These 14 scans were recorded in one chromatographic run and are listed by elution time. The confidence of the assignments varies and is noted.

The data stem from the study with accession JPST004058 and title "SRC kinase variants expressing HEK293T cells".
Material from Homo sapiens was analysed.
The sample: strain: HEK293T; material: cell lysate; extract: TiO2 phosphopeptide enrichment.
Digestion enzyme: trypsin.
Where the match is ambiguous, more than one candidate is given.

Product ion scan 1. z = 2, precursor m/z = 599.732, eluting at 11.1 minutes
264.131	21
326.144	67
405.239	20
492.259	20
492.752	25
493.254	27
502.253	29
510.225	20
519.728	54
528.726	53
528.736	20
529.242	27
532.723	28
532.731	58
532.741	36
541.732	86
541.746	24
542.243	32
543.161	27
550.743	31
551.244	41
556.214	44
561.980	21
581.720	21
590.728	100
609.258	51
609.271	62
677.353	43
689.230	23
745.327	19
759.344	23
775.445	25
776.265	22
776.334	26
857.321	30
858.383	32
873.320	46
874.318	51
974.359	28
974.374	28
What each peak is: 689.230 = y5+, 776.265 = y6+ +S, 873.320 = y7+ +P, 974.359 = y8+ +T, 556.214 = y9++ +H, 326.144 = b3+ +SHT, 510.225 = b5+ +PS, 857.321 = b8-H3PO4+, 550.743 = prec-H3PO4++, 590.728 = prec-H2O++, 551.244 = prec-H3PO4++ isotope, 874.318 = y7+ isotope
Sequence: SHTPSPT[+79.9663]S[+79.9663]PK 0.60 / SHTPS[+79.9663]PTS[+79.9663]PK 0.35
Too few site-determining ions to place the modification firmly.
Precursor neutral mass: 1197.449 Da

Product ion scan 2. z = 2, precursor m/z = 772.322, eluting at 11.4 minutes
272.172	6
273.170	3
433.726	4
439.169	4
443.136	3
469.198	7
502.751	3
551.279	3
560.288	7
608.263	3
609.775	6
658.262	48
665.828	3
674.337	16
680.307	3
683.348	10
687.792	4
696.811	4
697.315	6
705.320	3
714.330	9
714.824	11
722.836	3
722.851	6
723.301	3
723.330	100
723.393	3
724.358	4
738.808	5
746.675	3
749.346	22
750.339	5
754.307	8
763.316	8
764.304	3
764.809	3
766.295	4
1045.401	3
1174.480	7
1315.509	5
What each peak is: 272.172 = y2+ +PR, 439.169 = y3+ +S[+79.9663], 749.346 = y6+ +PGR, 1315.509 = y11+, 658.262 = y11++, 697.315 = b7-H3PO4+, 1174.480 = b11-H3PO4+, 723.330 = prec-H3PO4++, 763.316 = prec-H2O++
Sequence: VEPSSQS[+79.9663]PGRS[+79.9663]PR 0.70 / VEPSS[+79.9663]QSPGRS[+79.9663]PR 0.10 / VEPS[+79.9663]SQSPGRS[+79.9663]PR 0.05
Too few site-determining ions to place the modification firmly.
Precursor neutral mass: 1542.629 Da

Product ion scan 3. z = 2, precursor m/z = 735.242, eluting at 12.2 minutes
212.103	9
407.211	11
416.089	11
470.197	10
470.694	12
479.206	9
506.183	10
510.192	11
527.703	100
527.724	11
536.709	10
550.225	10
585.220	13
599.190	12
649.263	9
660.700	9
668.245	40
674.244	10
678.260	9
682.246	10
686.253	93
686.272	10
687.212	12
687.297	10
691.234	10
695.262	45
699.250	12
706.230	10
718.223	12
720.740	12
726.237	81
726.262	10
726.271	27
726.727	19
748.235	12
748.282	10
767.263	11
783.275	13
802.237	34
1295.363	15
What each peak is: 668.245 = y4+, 783.275 = y5+ +D, 470.197 = y6++ +R, 527.703 = y7++ +D, 585.220 = y8++ +D, 416.089 = b3+ +GY[+79.9663]D, 687.212 = b5+ +DR, 802.237 = b6+ +D, 1295.363 = b9+ +YY[+79.9663]S, 686.253 = prec-H3PO4++, 726.237 = prec-H2O++, 726.727 = prec-NH3++, 550.225 = int. DRDY
Sequence: GY[+79.9663]DDRDYY[+79.9663]SR 0.50 / GY[+79.9663]DDRDY[+79.9663]YSR 0.45
Too few site-determining ions to place the modification firmly.
Precursor neutral mass: 1468.469 Da

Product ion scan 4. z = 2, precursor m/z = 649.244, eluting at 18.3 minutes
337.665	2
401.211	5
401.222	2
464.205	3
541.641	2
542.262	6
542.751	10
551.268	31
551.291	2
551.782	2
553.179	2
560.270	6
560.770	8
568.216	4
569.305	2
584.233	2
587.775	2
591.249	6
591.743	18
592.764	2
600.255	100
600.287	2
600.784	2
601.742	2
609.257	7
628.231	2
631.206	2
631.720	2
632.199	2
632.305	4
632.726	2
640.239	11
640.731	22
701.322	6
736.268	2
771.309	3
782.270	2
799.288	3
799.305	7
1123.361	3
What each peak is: 401.211 = y3+ +PER, 568.216 = y4+ +S[+79.9663], 464.205 = b3+ +C[+57.0215]FR, 631.206 = b4+ +S[+79.9663], 1123.361 = b8+, 569.305 = y5-H3PO4+, 799.288 = b6-H3PO4+, 553.179 = b8-H2O++, 600.255 = prec-H3PO4++, 640.239 = prec-H2O++, 640.731 = prec-NH3++
Sequence: C[+57.0215]FRS[+79.9663]VS[+79.9663]PER 0.99
Precursor neutral mass: 1296.473 Da
Order taken from the database: C1-R3, P7-E8

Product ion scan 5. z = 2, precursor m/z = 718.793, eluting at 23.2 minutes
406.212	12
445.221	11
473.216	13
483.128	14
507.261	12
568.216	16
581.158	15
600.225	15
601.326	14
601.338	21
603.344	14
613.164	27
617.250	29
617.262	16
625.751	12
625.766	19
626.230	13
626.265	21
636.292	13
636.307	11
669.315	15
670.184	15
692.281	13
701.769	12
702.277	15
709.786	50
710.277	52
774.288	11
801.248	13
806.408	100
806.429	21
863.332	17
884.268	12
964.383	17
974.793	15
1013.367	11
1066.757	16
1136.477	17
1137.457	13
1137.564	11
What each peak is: 406.212 = y3+ +VC[+57.0215]K, 507.261 = y4+ +T, 636.307 = y5+ +E, 806.408 = y7+ +GL, 1136.477 = y9+ +SY[+79.9663], 625.766 = y10++ +N, 617.250 = y10-NH3++, 613.164 = b5-H2O+, 670.184 = b6-H2O+, 1013.367 = b9-H2O+, 709.786 = prec-H2O++, 710.277 = prec-NH3++, 626.265 = y10++ isotope
Sequence: GENSY[+79.9663]GLETVC[+57.0215]K 0.90 / GENS[+79.9663]YGLETVC[+57.0215]K 0.10
Too few site-determining ions to place the modification firmly.
Precursor neutral mass: 1435.571 Da
Order taken from the database: G1-E2, S4-Y5, G6-L7, V10-K12

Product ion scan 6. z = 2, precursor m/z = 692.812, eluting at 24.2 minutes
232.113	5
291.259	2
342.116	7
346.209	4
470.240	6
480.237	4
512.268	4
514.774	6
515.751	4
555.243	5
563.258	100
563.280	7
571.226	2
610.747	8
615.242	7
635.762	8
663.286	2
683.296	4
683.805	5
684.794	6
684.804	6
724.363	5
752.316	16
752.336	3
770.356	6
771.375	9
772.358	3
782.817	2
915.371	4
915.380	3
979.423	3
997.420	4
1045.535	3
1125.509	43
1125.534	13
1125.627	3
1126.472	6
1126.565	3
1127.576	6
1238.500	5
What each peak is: 615.242 = y4+, 752.316 = y5+ +H, 915.380 = y6+ +Y, 1125.509 = y8+ +PL, 563.258 = y8++, 470.240 = b4+, 770.356 = b6+ +YH, 1238.500 = b9+ +PY[+79.9663]Q, 610.747 = b9-H2O++, 232.113 = a2+, 683.805 = prec-H2O++
Sequence: C[+57.0215]VPLYHPY[+79.9663]QK 0.99
Precursor neutral mass: 1383.609 Da
Order taken from the database: C1-V2, P3-L4, P7-Q9

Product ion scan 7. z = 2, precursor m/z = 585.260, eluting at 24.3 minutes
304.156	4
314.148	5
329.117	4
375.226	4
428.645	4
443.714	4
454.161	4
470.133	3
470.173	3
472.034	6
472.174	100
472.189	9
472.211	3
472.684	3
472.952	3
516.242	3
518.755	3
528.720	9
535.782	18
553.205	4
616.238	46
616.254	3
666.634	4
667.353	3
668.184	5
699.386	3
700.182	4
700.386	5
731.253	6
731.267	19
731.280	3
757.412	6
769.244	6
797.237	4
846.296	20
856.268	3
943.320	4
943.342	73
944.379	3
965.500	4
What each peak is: 616.238 = y4+, 731.267 = y5+ +D, 846.296 = y6+ +D, 943.342 = y7+ +P, 472.174 = y7++, 528.720 = y8++ +L, 470.133 = int. PY[+79.9663]E, 797.237 = int. PDDPY[+79.9663]E
Sequence: LLPDDPY[+79.9663]EK 0.99
Precursor neutral mass: 1168.505 Da
Order taken from the database: P6-K9

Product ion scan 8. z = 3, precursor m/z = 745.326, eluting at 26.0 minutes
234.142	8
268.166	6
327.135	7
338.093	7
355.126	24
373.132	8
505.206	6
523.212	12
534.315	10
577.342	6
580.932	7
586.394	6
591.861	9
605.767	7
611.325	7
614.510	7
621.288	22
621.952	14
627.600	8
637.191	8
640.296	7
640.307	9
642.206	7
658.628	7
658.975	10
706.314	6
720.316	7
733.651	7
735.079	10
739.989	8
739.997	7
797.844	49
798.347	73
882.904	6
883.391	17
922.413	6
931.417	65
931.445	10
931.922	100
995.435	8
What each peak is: 605.767 = y10++, 797.844 = y14++, 882.904 = y16++ +AV, 931.417 = y17++ +P, 621.288 = y17+++, 995.435 = y18++ +Q, 373.132 = b3+ +EDQ, 640.296 = b6+ +PAV, 922.413 = y17-H2O++, 355.126 = b3-H2O+, 523.212 = b5-H2O+, 720.316 = b7-NH3+, 268.166 = int. PAV, 798.347 = y14++ isotope, 931.922 = y17++ isotope
Sequence: EDQPAVPGETQGDSY[+79.9663]FTGKK 0.85
Precursor neutral mass: 2232.956 Da
Order taken from the database: E1-D2, A5-V6, P7-T10, Q11-K20

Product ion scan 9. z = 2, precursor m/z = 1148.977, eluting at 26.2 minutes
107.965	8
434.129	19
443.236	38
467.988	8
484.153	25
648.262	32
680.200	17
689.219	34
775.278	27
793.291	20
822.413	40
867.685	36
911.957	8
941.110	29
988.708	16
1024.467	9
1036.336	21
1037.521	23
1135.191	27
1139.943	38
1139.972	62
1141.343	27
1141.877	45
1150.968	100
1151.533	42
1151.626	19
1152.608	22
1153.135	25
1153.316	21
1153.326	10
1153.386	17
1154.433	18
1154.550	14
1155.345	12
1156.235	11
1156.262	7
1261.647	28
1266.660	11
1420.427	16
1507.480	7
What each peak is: 443.236 = y4+, 822.413 = y7+ +QHN, 1261.647 = y11+, 680.200 = b6+, 793.291 = b7+ +I, 1036.336 = b8+ +Y[+79.9663], 775.278 = b7-H2O+, 1139.972 = prec-H2O++
Sequence: DMGSC[+57.0215]EIY[+79.9663]PQTIQHNPNGR 0.60
Precursor neutral mass: 2295.939 Da

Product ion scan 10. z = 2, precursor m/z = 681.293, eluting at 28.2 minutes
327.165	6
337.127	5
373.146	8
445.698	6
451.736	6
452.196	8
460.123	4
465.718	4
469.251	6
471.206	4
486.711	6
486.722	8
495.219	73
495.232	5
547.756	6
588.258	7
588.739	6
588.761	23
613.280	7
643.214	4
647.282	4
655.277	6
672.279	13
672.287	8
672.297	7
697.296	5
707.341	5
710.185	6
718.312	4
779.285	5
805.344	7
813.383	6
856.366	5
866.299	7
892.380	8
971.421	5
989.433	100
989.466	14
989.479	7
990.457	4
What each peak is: 647.282 = y5+, 718.312 = y6+ +A, 805.344 = y7+ +S, 892.380 = y8+ +S, 989.433 = y9+ +P, 495.219 = y9++, 588.258 = y10++ +W, 373.146 = b3+ +EGW, 971.421 = y9-H2O+, 486.711 = y9-NH3++, 452.196 = b4-H2O+, 697.296 = b7-H2O+, 672.287 = prec-H2O++, 643.214 = int. PSSAY[+79.9663]G
Sequence: EGWPSSAY[+79.9663]GVTK 0.99
Precursor neutral mass: 1360.571 Da
Order taken from the database: E1-G2, Y8-K12

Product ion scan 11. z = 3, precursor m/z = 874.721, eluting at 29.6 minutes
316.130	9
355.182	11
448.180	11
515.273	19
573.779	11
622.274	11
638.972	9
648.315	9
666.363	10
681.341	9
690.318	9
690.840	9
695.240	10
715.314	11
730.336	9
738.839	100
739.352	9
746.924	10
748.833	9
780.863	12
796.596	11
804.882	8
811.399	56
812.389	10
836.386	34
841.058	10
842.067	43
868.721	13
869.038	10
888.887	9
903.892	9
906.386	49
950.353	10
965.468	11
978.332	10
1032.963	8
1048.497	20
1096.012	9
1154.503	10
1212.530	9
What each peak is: 690.318 = y12++, 738.839 = y13++ +P, 906.386 = y16++ +PGT[+79.9663], 811.399 = b8+, 965.468 = b10+ +PG, 622.274 = b12++ +T[+79.9663]P, 730.336 = y13-NH3++, 1154.503 = y21-H2O++, 1048.497 = b11-H3PO4+, 748.833 = b15-H3PO4++, 842.067 = prec-H3PO4+++, 868.721 = prec-H2O+++, 869.038 = prec-NH3+++
Sequence: KAPAGQEEPGT[+79.9663]PPSS[+79.9663]PLSAEQLDR 0.30 / KAPAGQEEPGT[+79.9663]PPSSPLS[+79.9663]AEQLDR 0.25 / KAPAGQEEPGT[+79.9663]PPS[+79.9663]SPLSAEQLDR 0.05
Too few site-determining ions to place the modification firmly.
Precursor neutral mass: 2621.141 Da

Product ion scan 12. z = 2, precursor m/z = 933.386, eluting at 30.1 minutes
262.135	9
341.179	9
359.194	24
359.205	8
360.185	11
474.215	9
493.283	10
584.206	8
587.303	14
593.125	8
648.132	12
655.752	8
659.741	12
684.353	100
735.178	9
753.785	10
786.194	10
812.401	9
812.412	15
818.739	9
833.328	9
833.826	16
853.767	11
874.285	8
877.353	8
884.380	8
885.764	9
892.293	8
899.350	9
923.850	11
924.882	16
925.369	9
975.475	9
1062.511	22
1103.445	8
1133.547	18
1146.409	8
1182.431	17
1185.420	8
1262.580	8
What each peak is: 262.135 = y2+ +DK, 359.194 = y3+ +P, 474.215 = y4+ +D, 587.303 = y5+ +L, 684.353 = y6+ +P, 812.412 = y7+ +Q, 975.475 = y8+ +Y, 1062.511 = y9+ +S, 1133.547 = y10+ +A, 1262.580 = y11+ +E, 833.328 = y13++ +C[+57.0215]Y[+79.9663], 1182.431 = b9+, 341.179 = y3-H2O+, 924.882 = prec-NH3++, 833.826 = y13++ isotope
Sequence: ISC[+57.0215]Y[+79.9663]EASYQPLDPDK 0.90 / IS[+79.9663]C[+57.0215]YEASYQPLDPDK 0.10
Too few site-determining ions to place the modification firmly.
Precursor neutral mass: 1864.757 Da
Order taken from the database: I1-S2, C3-Y4, D14-K15

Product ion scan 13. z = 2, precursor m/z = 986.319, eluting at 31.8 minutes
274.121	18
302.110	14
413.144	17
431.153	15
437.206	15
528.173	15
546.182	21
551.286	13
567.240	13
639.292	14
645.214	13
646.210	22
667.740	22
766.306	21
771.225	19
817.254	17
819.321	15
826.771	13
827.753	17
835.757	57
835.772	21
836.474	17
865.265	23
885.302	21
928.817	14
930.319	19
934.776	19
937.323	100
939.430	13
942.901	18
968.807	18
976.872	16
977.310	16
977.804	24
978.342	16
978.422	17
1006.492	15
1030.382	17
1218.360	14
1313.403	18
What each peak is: 437.206 = y3+ +FDR, 771.225 = y12++, 835.757 = y13++ +E, 928.817 = y14++ +W, 302.110 = b2+ +DW, 431.153 = b3+ +E, 546.182 = b4+ +D, 826.771 = y13-H2O++, 413.144 = b3-H2O+, 528.173 = b4-H2O+, 274.121 = a2+, 937.323 = prec-H3PO4++, 977.310 = prec-H2O++, 977.804 = prec-NH3++
Sequence: DWEDDSDEDM[+15.9949]S[+79.9663]NFDR 0.75 / DWEDDS[+79.9663]DEDM[+15.9949]SNFDR 0.15
Too few site-determining ions to place the modification firmly.
Precursor neutral mass: 1970.623 Da

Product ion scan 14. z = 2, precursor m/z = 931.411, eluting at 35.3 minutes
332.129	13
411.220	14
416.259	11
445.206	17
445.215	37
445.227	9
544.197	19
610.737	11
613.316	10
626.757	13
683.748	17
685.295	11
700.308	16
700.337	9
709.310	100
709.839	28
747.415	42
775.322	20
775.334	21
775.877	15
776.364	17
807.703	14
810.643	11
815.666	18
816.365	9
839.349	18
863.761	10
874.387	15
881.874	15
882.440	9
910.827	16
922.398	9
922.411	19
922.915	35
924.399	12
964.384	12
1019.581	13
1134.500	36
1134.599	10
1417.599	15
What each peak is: 416.259 = y4+, 747.415 = y7+ +PAY, 1134.500 = y10+ +SGY[+79.9663], 1417.599 = y13+ +PAD, 709.310 = y13++, 839.349 = y15++ +EM, 445.215 = b4+, 700.308 = y13-H2O++, 882.440 = prec-H3PO4++, 922.411 = prec-H2O++, 922.915 = prec-NH3++, 332.129 = int. AEM
Sequence: LAEMPADSGY[+79.9663]PAYLGAR 0.75 / LAEMPADS[+79.9663]GYPAYLGAR 0.10
Too few site-determining ions to place the modification firmly.
Precursor neutral mass: 1860.807 Da